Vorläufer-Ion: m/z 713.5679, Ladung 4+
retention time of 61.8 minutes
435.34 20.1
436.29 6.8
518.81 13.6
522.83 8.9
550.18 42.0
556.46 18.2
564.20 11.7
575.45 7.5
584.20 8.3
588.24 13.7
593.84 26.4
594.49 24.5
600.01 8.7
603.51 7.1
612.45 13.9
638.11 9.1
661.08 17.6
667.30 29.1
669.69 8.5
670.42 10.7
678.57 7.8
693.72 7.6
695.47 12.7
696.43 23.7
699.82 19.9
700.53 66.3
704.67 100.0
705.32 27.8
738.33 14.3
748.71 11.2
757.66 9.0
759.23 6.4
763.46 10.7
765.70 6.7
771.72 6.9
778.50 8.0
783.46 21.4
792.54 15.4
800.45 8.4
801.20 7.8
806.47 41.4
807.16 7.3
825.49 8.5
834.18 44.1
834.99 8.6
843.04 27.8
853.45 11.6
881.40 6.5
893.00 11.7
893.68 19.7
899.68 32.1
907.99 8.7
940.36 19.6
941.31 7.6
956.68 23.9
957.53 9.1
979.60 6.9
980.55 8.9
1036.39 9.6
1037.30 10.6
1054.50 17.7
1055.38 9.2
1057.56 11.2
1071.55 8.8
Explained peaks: 435.34 y3 +PYR; 564.20 y4 +E; 738.33 y5 +C(+71.04); 853.45 y6 +D; 940.36 y7 +S; 1054.50 y8 +N; 678.57 y11²⁺ +STL; 807.16 y14²⁺ +VSA; 588.24 b5; 792.54 b15²⁺; 843.04 b16²⁺ +T; 899.68 b17²⁺ +L; 956.68 b18²⁺ +N; 1057.56 b20²⁺ +SD; 806.47 b22³⁺ +C(+71.04)E; 1036.39 y8-H2O; 783.46 b15-H2O²⁺; 834.18 b16-H2O²⁺; 436.29 y3 iso1; 941.31 y7 iso1; 1055.38 y8 iso1
Candidate peptides: {"SRDDNQIHGDTVSASTLNSDC(+71.04)EPYR": 0.90}
Mods: propionamide on C21
Elemental formula: C114H179N37O47S
Error: -1.7 ppm
Explained intensity: 35%
Precursor neutral mass: 2850.242 Da

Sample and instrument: The sample was taken from Magallana gigas. The sample: material: gill mitochondria; extract: phosphoprotein-enriched mitochondrial proteins. Enzyme: trypsin. The data were collected using CID fragmentation. Low-resolution MS/MS; allow 0.5 m/z on fragment masses.